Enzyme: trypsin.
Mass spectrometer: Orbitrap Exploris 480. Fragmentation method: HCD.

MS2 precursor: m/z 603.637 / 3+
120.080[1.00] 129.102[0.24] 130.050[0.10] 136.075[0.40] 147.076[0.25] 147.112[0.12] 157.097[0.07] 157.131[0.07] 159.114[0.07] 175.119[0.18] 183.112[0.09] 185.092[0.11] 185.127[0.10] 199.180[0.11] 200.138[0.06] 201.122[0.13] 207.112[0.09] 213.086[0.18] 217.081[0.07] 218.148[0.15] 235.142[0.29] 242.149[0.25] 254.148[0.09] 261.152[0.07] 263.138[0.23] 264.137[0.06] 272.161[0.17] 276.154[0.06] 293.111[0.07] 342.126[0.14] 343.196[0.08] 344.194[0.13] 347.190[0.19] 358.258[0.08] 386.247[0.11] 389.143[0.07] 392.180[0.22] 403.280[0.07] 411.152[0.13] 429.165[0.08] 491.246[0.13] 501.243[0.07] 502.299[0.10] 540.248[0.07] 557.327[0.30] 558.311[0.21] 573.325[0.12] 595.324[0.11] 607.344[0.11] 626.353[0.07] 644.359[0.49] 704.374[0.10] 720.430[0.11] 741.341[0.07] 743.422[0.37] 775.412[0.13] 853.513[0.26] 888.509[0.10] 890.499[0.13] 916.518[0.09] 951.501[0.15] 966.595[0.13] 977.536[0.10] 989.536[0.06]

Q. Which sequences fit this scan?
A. VYEVPDESFVSPIAEK, 99%

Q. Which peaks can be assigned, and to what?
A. 120.080 immonium F, 129.102 y1-H2O, 136.075 immonium Y, 147.112 y1, 157.097 internal SP-CO, 157.131 internal IA-CO, 185.092 internal SP, 185.127 internal IA, 213.086 internal PD, 217.081 internal ES, 235.142 a2, 263.138 b2, 276.154 y2, 293.111 internal YE, 342.126 internal PDE, 347.190 y3, 392.180 b3, 491.246 b4, 557.327 y5, 626.353 y6-H2O, 644.359 y6, 743.422 y7, 890.499 y8